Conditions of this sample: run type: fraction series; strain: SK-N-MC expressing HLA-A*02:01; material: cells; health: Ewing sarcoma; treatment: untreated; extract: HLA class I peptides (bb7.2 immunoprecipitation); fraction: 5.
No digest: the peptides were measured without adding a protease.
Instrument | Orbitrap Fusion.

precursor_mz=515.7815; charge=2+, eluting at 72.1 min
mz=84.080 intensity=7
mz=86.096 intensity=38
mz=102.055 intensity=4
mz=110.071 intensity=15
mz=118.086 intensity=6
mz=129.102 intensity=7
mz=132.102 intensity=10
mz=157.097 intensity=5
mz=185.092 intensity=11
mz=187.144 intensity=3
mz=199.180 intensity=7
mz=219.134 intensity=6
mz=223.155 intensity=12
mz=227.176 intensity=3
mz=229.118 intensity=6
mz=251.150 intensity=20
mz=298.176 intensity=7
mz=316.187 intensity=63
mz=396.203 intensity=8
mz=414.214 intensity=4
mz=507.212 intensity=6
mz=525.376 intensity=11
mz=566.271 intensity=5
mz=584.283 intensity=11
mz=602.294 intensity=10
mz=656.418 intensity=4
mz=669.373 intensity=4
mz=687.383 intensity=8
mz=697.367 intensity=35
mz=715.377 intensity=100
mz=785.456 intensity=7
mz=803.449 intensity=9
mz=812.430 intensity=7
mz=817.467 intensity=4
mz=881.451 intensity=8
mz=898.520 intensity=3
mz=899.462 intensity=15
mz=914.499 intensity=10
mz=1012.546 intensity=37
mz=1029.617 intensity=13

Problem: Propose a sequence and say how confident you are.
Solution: {"HLYTSLPSL": 0.99}

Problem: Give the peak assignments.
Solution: {"86.096": "imm L/I", "110.071": "imm H", "132.102": "y(1)+", "157.097": "internal PS-CO", "185.092": "internal PS", "219.134": "y(2)+", "223.155": "a(2)+", "251.150": "b(2)+", "298.176": "y(3)-H2O+", "316.187": "y(3)+", "396.203": "b(3)-H2O+", "414.214": "b(3)+", "584.283": "b(5)-H2O+", "602.294": "b(5)+", "687.383": "a(6)+", "697.367": "b(6)-H2O+", "715.377": "b(6)+", "812.430": "b(7)+", "881.451": "b(8)-H2O+", "899.462": "b(8)+"}
Likely co-fragmented peptide: KIIGIMEEV/2 at m/z 516.29, with y(1)+ 118.086, y(4)+ 507.212, b(5)+ 525.376, b(6)+ 656.418, b(7)+ 785.456, b(8)+ 914.499